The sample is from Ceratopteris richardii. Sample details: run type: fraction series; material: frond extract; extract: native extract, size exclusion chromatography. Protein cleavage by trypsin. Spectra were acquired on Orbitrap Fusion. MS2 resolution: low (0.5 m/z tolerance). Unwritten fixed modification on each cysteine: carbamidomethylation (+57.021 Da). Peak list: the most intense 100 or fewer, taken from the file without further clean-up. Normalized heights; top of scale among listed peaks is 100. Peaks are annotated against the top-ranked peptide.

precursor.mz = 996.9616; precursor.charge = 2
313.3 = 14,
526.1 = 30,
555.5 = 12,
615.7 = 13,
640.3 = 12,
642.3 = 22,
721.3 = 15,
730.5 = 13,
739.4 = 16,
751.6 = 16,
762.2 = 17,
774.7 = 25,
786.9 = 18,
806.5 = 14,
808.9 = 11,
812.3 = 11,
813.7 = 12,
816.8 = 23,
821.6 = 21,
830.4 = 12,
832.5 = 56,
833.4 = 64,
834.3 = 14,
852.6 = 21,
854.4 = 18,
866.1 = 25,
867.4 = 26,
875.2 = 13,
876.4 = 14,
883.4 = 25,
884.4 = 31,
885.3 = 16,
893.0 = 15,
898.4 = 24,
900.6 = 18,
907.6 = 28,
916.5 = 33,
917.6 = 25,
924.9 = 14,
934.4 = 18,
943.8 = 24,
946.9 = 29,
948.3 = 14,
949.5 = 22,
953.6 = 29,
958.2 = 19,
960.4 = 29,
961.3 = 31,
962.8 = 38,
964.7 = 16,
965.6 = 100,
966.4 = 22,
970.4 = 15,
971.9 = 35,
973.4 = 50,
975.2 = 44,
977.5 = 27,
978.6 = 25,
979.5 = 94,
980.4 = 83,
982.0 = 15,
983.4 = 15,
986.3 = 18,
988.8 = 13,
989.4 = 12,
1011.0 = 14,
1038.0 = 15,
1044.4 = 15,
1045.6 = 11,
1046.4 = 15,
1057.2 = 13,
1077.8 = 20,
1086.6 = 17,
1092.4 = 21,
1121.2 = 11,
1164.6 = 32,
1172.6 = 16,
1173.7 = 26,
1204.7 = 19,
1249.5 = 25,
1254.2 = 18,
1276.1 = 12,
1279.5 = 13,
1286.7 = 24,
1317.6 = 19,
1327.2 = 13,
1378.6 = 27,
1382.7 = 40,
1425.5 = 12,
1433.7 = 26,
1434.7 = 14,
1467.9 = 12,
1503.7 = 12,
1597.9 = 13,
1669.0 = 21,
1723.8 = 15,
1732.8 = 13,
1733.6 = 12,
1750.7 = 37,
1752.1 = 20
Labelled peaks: y5 at 526.1, y6 at 640.3, y8 at 916.5, y9 at 1044.4, y10 at 1172.6, b8 at 949.5, b15-NH3 at 1732.8, b15-NH3 iso1 at 1733.6
Possible sequences:
1. DPNAYM(+15.99)LQQFENPANPK: 85%
Chemical formula: C87H129N23O29S | Monoisotopic mass: 1991.9047 Da | Error: +2.0 ppm | From protein: Cysteine synthase (KP509_02G017000, A0A8T2VBN8) | Protein positions: 142-158 | Protein's organism: Ceratopteris richardii | Stretches of unproven order: D1-L7, F10-E11, P13-K17